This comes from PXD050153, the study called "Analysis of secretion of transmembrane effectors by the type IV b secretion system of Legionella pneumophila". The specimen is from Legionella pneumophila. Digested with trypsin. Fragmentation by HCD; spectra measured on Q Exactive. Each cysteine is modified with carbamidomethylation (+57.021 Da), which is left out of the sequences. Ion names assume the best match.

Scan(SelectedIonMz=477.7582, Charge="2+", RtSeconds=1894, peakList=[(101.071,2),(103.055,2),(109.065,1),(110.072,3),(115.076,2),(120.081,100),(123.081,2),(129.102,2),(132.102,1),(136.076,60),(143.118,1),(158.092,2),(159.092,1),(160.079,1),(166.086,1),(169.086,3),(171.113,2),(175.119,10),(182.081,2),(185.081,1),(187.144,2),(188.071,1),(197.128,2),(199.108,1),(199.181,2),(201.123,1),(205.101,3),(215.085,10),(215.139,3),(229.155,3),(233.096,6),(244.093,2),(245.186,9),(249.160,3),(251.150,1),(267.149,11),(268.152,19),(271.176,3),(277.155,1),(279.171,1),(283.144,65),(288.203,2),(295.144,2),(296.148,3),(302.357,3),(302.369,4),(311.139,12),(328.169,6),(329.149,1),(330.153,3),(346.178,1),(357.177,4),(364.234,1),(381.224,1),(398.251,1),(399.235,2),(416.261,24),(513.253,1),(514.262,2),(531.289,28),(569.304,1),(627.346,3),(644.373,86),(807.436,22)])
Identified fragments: 175.119: y1 +R | 288.203: y2 +L | 416.261: y3 +Q | 531.289: y4 +D | 644.373: y5 +L | 807.436: y6 +Y | 311.139: b2 +FY | 158.092: y1-NH3 | 271.176: y2-NH3 | 398.251: y3-H2O | 399.235: y3-NH3 | 514.262: y4-NH3 | 627.346: y5-NH3 | 283.144: a2 | 244.093: DQ internal | 249.160: YL-CO internal | 277.155: YL internal | 357.177: LDQ internal | 101.071: imm. Q | 120.081: imm. F | 136.076: imm. Y
Putative peptide: FYLDQLR
ID confidence: 99%
Modifications: none; Elemental formula: C45H67N11O12; Theoretical neutral mass: 953.4971 Da; Precursor mass error: +5.0 ppm; Share of listed intensity explained: 77%; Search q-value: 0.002; Stretches of unproven order: none